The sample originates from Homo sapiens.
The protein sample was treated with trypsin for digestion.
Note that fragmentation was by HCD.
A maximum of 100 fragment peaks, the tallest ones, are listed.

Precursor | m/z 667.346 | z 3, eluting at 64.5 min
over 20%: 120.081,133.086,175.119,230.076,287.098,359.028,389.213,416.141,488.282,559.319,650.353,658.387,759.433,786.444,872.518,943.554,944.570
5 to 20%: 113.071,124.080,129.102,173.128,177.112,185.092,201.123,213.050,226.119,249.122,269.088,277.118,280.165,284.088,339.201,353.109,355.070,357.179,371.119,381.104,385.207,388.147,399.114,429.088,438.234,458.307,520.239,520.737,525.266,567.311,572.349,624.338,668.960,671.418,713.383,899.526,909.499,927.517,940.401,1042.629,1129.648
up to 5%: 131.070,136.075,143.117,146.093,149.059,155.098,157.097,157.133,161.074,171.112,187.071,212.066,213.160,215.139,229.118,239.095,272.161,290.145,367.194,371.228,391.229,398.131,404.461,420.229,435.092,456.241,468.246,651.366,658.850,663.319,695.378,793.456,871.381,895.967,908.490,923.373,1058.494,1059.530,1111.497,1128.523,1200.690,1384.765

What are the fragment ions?
175.12 is y(1), 290.15 is y(2), 389.21 is y(3), 488.28 is y(4), 559.32 is y(5), 280.17 is y(5)++, 658.39 is y(6), 759.43 is y(7), 872.52 is y(8), 943.55 is y(9), 1042.63 is y(10), 1129.65 is y(11), 1200.69 is y(12), 230.08 is b(2), 287.10 is b(3), 416.14 is b(4), 871.38 is b(9), 1128.52 is b(12), 212.07 is b(2)-H2O, 213.05 is b(2)-NH3, 269.09 is b(3)-H2O, 398.13 is b(4)-H2O, 399.11 is b(4)-NH3, 940.40 is b(10)-H2O, 1111.50 is b(12)-NH3, 388.15 is a(4), 143.12 is internal VA-CO, 157.10 is internal PS-CO, 171.11 is internal VA, 173.13 is internal SL-CO, 185.09 is internal PS, 187.07 is internal GE, 201.12 is internal SL, 215.14 is internal IT, 272.16 is internal LSA, 371.23 is internal SVAI, 385.21 is internal PSLS, 456.24 is internal PSLSA

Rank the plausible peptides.
DNGEPSLSASVAITVAVVDR [confident, 99%]

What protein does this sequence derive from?
Protocadherin alpha-C2 (PCDHAC2, Q9Y5I4), residues 664 to 683.

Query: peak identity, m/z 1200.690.
That peak, m/z 1200.690, is y(12): the last 12 residues (ASVAITVAVVDR), charge 1+.